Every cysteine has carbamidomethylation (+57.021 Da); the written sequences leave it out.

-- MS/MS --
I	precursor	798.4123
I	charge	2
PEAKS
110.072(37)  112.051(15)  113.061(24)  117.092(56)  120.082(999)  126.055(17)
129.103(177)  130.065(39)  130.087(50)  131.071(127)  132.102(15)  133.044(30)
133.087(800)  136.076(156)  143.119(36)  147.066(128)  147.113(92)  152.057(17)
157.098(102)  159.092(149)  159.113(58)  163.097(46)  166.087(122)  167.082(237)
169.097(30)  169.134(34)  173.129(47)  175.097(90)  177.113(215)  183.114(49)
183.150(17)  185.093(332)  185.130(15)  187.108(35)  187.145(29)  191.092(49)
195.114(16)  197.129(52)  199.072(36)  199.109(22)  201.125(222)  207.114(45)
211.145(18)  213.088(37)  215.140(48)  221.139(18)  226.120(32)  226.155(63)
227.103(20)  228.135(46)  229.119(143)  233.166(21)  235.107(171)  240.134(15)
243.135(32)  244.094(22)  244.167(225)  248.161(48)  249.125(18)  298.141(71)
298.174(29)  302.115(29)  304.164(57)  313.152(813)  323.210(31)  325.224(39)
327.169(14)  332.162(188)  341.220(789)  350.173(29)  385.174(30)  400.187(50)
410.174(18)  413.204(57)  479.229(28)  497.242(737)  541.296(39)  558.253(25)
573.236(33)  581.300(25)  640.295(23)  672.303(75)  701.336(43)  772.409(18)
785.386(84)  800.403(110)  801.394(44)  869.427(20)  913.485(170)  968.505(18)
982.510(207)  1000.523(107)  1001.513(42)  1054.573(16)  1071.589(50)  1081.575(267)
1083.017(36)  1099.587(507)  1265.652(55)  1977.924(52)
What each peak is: 120.082 imm F, 133.044 imm C(cam), 166.087 y1, 226.155 b2, 313.152 y2, 325.224 b3, 332.162 PSF internal, 400.187 y3, 413.204 PVTD internal, 479.229 y4-H2O, 497.242 y4, 541.296 b5, 573.236 PVTDC internal, 672.303 PVTDCV internal, 701.336 b6, 772.409 a7, 800.403 b7, 913.485 b8, 982.510 b9-H2O, 1000.523 b9, 1071.589 a10, 1081.575 b10-H2O, 1099.587 b10, 1265.652 b12-H2O
Assignment: KPVTDCVISVPSFF [near certain]
Chemical formula: C74H114N16O21S
Precursor error: +2.2 ppm
Explained intensity: 44%
Bond coverage: 11 of 13
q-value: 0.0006
Protein: Heat shock protein 105 kDa (Hsph1, Q61699)
Position in protein: 135-148
Observed mass: 1594.810 Da
Cleavage: one end was not made by the enzyme

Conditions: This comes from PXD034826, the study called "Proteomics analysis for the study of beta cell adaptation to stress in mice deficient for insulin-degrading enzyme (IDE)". Taxon: Mus musculus. Recorded for this sample: strain: NOD; material: pancreatic islets. Cleaved with trypsin. MS used: timsTOF. These are deconvoluted peaks, so an ion of higher charge, the precursor included, can appear at its 1+ m/z.